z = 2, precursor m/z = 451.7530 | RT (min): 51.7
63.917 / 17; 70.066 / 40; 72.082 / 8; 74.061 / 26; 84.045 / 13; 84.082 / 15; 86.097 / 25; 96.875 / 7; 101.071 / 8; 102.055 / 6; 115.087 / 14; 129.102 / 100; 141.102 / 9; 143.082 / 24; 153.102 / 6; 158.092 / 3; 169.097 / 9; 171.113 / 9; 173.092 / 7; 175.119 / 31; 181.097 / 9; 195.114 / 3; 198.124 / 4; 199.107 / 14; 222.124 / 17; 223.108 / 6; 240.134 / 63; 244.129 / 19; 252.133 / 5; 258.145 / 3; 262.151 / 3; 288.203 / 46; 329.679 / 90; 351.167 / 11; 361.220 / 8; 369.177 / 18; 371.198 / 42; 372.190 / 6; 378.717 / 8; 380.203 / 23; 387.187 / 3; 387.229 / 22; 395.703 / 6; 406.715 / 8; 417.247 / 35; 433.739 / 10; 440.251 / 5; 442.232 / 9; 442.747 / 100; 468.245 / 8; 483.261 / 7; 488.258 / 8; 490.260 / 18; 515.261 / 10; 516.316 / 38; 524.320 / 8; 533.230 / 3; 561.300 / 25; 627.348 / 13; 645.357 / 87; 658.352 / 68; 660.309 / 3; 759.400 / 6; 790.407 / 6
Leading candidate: EKEVELR
Confidence in the match: confident, 99%
Modifications: none | Order not fixed by the main ion series: none
Fragment ions:
* 72.082 = imm V
* 84.045 = imm E-H2O
* 84.082 = imm K-NH3
* 86.097 = imm L/I
* 102.055 = a1
* 158.092 = y1-NH3
* 175.119 = y1
* 240.134 = b2-H2O
* 258.145 = b2
* 288.203 = y2
* 369.177 = b3-H2O
* 378.717 = y6-NH3²⁺
* 387.187 = b3
* 387.229 = y6²⁺
* 417.247 = y3
* 442.747 = parent-H2O²⁺
* 468.245 = b4-H2O
* 516.316 = y4
* 627.348 = y5-H2O
* 645.357 = y5
Likely also present: AATPAEVSR, charge 2, m/z 451.24; its peaks: b2 143.082, b3 244.129, y2 262.151, y3 361.220, y4 490.260, y5 561.300, y6 658.352, y7 759.400

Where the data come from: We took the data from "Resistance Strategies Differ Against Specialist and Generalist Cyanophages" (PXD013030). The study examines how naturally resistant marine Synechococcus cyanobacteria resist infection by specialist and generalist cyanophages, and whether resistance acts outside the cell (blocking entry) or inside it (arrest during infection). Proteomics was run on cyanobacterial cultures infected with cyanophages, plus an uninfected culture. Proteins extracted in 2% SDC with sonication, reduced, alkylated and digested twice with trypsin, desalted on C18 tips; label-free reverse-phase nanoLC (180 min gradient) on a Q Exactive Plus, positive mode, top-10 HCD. Conditions of this sample: organism: Synechococcus; treatment: cyanophage infection. Enzyme: trypsin. These are HCD spectra.